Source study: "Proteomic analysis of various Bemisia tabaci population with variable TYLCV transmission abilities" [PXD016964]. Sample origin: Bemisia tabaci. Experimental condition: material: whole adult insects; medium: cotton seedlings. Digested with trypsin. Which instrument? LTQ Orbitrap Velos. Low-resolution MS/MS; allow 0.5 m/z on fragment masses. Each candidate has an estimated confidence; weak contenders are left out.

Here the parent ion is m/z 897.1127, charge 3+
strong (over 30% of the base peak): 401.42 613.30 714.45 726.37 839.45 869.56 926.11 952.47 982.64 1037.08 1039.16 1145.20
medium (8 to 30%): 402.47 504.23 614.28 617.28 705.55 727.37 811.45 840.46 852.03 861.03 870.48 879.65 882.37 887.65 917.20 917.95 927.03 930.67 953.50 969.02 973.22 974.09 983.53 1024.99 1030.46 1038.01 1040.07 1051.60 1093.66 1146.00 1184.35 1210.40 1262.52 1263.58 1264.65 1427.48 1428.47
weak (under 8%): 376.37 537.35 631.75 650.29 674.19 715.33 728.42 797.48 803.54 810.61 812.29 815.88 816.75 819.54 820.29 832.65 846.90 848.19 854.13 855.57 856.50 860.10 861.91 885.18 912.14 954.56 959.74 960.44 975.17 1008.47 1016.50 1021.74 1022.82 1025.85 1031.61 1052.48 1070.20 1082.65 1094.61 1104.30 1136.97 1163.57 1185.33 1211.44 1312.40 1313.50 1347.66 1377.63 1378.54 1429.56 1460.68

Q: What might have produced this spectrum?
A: [Acetyl]-SDMQIGAHSTNKDPNVLLLPDPER
Confidence in the match: 99%

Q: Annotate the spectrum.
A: y3 (401.42), y3 iso1 (402.47), b4 (504.23), y5 (613.30), y5 iso1 (614.28), b5 (617.28), b6 (674.19), b13-H2O^2+ (705.55), b13^2+ (714.45), y6 (726.37), y6 iso1 (727.37), y7 (839.45), y7 iso1 (840.46), y15-H2O^2+ (852.03), b16^2+ (869.56), b8 (882.37), b17-H2O^2+ (917.20), b17^2+ (926.11), y8 (952.47), y8 iso1 (953.50), y17^2+ (973.22), b18^2+ (982.64), y18^2+ (1008.47), y19^2+ (1037.08), b19^2+ (1039.16), y9 (1051.60), y20^2+ (1093.66), b21^2+ (1145.20), b11 (1184.35), b11 iso1 (1185.33), y11 (1262.52), y11 iso1 (1263.58), y12 (1377.63), y12 iso1 (1378.54), b13 (1427.48), b13 iso1 (1428.47)

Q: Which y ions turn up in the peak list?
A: y3, y5, y6, y7, y8, y9, y11, y12, y17, y18, y19 and y20.

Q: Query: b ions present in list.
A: b4, b5, b6, b8, b11, b13, b16, b17, b18, b19 and b21.

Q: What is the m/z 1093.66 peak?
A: The peak at m/z 1093.66 is the ion y20^2+, which here means the last 20 residues (IGAHSTNKDPNVLLLPDPER), charge 2+.